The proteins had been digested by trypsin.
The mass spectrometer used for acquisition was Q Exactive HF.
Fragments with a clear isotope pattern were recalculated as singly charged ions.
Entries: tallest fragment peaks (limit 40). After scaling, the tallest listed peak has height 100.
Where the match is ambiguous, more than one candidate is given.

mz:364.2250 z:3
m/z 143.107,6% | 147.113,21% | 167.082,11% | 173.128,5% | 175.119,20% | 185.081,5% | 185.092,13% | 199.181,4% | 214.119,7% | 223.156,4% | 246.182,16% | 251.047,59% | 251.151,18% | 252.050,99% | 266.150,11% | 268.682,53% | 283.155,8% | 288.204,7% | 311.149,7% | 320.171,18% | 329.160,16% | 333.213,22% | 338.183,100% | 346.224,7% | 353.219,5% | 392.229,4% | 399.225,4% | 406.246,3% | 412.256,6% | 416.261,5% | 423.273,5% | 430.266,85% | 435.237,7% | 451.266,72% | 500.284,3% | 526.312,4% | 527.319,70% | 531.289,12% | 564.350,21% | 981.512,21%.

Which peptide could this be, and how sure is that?
SIHILPPSVK [very strong, 99%]

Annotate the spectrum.
147.113 y1, 246.182 y2, 333.213 y3, 430.266 y4, 527.319 y5, 338.183 b3, 451.266 b4, 564.350 b5, 412.256 y4-H2O, 320.171 b3-H2O, 173.128 a2, 423.273 a4, 167.082 int(PS-H2O), 185.092 int(PS), 223.156 int(IH-CO), 251.151 int(IH)

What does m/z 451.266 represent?
Assignment for m/z 451.266: b4, i.e. the first 4 residues (SIHI), charge 1+.

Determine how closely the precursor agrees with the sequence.
The computed m/z is 364.2255; the error is therefore -1.3 ppm.

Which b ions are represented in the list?
b3, b4 and b5.